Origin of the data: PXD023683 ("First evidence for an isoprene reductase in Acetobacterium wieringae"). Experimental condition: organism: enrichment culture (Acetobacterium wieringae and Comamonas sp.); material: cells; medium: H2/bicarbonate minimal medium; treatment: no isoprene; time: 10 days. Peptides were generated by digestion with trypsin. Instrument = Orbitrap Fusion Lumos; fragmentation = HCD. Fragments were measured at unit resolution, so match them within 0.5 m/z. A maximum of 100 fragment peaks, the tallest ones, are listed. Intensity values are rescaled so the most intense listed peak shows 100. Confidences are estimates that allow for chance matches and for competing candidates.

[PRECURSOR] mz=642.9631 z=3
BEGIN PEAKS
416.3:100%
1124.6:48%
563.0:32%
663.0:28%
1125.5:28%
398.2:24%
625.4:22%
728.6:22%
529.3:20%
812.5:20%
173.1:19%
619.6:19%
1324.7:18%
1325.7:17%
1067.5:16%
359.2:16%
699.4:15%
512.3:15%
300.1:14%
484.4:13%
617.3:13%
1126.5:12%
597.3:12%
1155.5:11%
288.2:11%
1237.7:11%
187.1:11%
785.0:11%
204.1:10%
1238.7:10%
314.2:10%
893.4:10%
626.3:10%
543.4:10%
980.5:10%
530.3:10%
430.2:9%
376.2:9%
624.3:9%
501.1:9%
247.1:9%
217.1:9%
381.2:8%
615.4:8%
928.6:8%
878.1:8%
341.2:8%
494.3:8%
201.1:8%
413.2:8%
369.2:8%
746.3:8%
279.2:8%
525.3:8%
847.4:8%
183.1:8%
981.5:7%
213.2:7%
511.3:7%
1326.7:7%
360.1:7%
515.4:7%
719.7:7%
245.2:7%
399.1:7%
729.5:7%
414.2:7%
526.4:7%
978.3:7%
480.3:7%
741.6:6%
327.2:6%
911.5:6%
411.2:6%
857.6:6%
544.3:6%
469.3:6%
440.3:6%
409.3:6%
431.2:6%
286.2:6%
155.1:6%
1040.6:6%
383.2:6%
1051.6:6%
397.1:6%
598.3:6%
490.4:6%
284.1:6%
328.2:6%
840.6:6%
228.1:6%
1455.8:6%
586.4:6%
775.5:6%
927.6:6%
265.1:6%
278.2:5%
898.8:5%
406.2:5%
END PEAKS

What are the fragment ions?
b2-H2O = 155.1; b2 = 173.1; y2 = 278.2; b4-H2O = 341.2; b4 = 359.2; y3 = 409.3; y4 = 480.3; y9-H2O^2 = 525.3; y10^2 = 563.0; y5 = 617.3; y11^2 or y17^3 = 619.6; y12^2 = 663.0; y13^2 = 728.6; y6 = 746.3; a8 = 775.5; y14^2 = 785.0; y16^2 = 878.1; y7 = 893.4; y17^2 = 928.6; y8 = 980.5; y8 isotope = 981.5; y9 = 1067.5; y10 = 1124.6; y10 isotope = 1125.5; y11 = 1237.7; y11 isotope = 1238.7; y12 = 1324.7; y12 isotope = 1325.7; y13 = 1455.8

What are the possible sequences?
ATGEIMSIGSSFEHAMMK
Conf.: very high
Next best: none

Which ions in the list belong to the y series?
y2, y3, y4, y5, y6, y7, y8, y9, y10, y11, y12, y13, y14, y16 and y17.

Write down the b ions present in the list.
b2 and b4.

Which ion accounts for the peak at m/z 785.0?
The ion y14^2 accounts for m/z 785.0: the last 14 residues (IMSIGSSFEHAMMK), charge 2+.

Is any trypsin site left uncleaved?
No missed cleavages.